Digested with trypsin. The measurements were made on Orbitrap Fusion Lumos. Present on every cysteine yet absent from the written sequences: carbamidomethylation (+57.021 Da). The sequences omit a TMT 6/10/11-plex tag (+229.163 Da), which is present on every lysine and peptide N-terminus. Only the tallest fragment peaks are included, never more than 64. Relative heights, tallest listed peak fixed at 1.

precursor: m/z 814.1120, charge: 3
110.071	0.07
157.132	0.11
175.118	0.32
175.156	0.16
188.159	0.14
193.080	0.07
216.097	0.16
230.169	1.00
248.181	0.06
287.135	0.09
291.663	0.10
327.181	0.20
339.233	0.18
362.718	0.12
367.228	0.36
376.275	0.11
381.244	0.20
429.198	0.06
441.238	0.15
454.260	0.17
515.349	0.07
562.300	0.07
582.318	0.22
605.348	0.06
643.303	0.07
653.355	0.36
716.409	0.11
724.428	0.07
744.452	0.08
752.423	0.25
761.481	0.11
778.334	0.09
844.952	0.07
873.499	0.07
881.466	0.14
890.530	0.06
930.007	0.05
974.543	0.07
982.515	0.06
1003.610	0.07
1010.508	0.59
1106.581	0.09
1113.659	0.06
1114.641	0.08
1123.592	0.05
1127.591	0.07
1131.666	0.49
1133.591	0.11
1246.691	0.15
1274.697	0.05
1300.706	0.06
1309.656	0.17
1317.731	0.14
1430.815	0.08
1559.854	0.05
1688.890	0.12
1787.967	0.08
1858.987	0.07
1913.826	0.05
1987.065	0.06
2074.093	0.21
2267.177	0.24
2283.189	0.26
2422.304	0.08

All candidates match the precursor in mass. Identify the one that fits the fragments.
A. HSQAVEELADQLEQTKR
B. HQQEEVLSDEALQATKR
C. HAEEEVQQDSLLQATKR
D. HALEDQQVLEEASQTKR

The answer is A. Per candidate, the matched b and y ions number 30 for A, 4 for B, 4 for C and 6 for D.

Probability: 99%
Peak identities: immonium H = 110.071; y1 = 175.118; int SQ = 216.097; intact tag = 230.169; int SQA = 287.135; b3^2+ = 291.663; b4^2+ = 327.181; a1 = 339.233; b1 = 367.228; y4^2+ = 381.244; int AVEE = 429.198; b6^2+ = 441.238; b2 = 454.260; y2-NH3 = 515.349; b8^2+ = 562.300; b3 = 582.318; b4 = 653.355; int EQTK = 716.409; a5 = 724.428; y4-NH3 = 744.452; b5 = 752.423; y4 = 761.481; y12^2+ = 844.952; y5-NH3 = 873.499; b6 = 881.466; y5 = 890.530; y14^2+ = 930.007; a7 = 982.515; y6 = 1003.610; b7 = 1010.508; y7-H2O = 1113.659; y7-NH3 = 1114.641; b8 = 1123.592; y7 = 1131.666; y8 = 1246.691; y9-NH3 = 1300.706; b10 = 1309.656; y9 = 1317.731; y10 = 1430.815; y11 = 1559.854; y12 = 1688.890; y13 = 1787.967; y14 = 1858.987; y15 = 1987.065; y16 = 2074.093